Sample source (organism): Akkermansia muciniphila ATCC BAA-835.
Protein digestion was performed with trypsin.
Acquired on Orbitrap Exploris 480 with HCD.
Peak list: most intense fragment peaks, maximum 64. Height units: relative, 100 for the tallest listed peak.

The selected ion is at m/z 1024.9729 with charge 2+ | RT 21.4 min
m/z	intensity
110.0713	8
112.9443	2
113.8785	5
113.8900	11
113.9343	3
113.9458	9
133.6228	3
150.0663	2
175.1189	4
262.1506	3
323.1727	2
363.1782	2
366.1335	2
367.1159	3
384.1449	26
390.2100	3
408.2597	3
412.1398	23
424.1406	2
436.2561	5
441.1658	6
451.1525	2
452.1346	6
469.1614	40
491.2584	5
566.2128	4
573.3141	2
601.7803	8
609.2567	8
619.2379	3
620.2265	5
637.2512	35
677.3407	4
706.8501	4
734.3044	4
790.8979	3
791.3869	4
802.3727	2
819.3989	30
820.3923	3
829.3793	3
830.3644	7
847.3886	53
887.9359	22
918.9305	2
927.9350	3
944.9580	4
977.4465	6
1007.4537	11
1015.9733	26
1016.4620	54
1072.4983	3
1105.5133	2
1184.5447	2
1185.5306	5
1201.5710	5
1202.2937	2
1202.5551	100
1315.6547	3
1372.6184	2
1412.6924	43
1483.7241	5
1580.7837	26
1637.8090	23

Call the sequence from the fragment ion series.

For precursor m/z 1024.9729 and charge 2+: neutral mass 2047.931 Da.

y series, C-terminal residue first, counted from water plus a proton (19.018):
y1 175.1189: +156.1011 = R
y2 262.1506: +87.0317 = S
y3 390.2100: +128.0594 = Q
y4 491.2584: +101.0484 = T
y5 677.3407: +186.0823 = W
y6 791.3869: +114.0462 = N
y 977.4465: +186.0596 = a gap, perhaps W, or A + D, or E + G
y 1105.5133: +128.0668 = Q
y 1202.5551: +97.0418 = P
y 1315.6547: +113.0996 = L/I
y 1412.6924: +97.0377 = P
y 1483.7241: +71.0317 = A
y 1580.7837: +97.0596 = P
y 1637.8090: +57.0253 = G
Subtract the last y ion from the whole peptide (MH+): 411.13 = a stretch that the mass alone does not identify

With a proton (1.007) as the starting point, the b ladder from the N-terminus reads:
b 412.1398: +411.1325 = a stretch that the mass alone does not identify
b 469.1614: +57.0216 = G
b 566.2128: +97.0514 = P
b 637.2512: +71.0384 = A
b 734.3044: +97.0532 = P
b 847.3886: +113.0842 = L/I
b 1072.4983: +225.1097 = a gap, perhaps P + Q
b 1372.6184: +300.1201 = a gap, perhaps H + Y, or N + W

Together the steps give <gap 411.1325>GPAPLPQ<gap 186.0596>NWTQSR, with each open stretch written as its mass. Leu and Ile weigh the same, so both are written L.

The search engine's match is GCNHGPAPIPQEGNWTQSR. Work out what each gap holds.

The gap of 411.1325 is GCNH, calculated 411.132.
The gap of 186.0596 is EG, calculated 186.064.
Whole peptide: calculated 2047.928 Da, measured 2047.931.

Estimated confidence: very strong, 99%
Peak labels: imm H 110.0713, y1 175.1189, y2 262.1506, int(GPAP) 323.1727, int(HGPA) 363.1782, a4 384.1449, y3 390.2100, b4 412.1398, int(PIPQ) 436.2561, a5 441.1658, b5-18 451.1525, b5-17 452.1346, b5 469.1614, y4 491.2584, b6 566.2128, y10^2 601.7803, a7 609.2567, b7-18 619.2379, b7-17 620.2265, b7 637.2512, y5 677.3407, y12^2 706.8501, b8 734.3044, y14^2 790.8979, y6 791.3869, y15^2 819.3989, b9-18 829.3793, b16^2 830.3644, b9 847.3886, y16^2 887.9359, y17^2 944.9580, y8 977.4465, p-18^2 1015.9733, p-17^2 1016.4620, b11 1072.4983, y9 1105.5133, y10-18 1184.5447, y10-17 1185.5306, y10 1202.5551, y11 1315.6547, b14 1372.6184, y12 1412.6924, y13 1483.7241, y14 1580.7837, y15 1637.8090